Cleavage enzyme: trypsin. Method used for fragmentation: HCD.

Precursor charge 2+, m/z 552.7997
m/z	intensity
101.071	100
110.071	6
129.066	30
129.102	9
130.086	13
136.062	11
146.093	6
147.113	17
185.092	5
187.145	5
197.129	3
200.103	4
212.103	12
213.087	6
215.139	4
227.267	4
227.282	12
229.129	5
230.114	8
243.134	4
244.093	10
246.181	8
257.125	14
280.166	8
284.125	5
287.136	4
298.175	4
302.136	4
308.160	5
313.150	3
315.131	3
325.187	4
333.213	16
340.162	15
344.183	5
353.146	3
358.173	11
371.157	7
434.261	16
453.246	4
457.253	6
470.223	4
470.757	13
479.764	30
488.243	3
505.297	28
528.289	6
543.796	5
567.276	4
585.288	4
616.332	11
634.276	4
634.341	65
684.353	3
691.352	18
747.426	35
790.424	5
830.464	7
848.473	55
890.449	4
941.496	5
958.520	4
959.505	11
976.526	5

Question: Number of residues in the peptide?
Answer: Peptide length = 11 residues.

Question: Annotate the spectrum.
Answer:
y1+ +K: 147.113
y2+ +V: 246.181
y3+ +S: 333.213
y4+ +T: 434.261
y5+ +A: 505.297
y6+ +E: 634.341
y7+ +I: 747.426
y8+ +T: 848.473
y9+ +Q: 976.526
b2+ +GA: 129.066
b3+ +Q: 257.125
b4+ +T: 358.173
y1-H2O+: 129.102
y1-NH3+: 130.086
y6-H2O+: 616.332
y8-H2O+: 830.464
y9-H2O+: 958.520
y9-NH3+: 959.505
y9-H2O++: 479.764
b4-H2O+: 340.162
b5-H2O+: 453.246
a2+: 101.071
a3+: 229.129
parent-H2O++: 543.796
internal-TI-CO: 187.145
internal-TI-H2O: 197.129
internal-AQ: 200.103
internal-QT-H2O: 212.103
internal-TI: 215.139
internal-QT: 230.114
internal-IE: 243.134
internal-EAT-H2O: 284.125
internal-EAT: 302.136
internal-TIE: 344.183

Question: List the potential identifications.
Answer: GAQTIEATSVK
Assignment confidence: 0.99

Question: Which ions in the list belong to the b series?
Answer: b2, b3 and b4.

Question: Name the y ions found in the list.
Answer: y1, y2, y3, y4, y5, y6, y7, y8 and y9.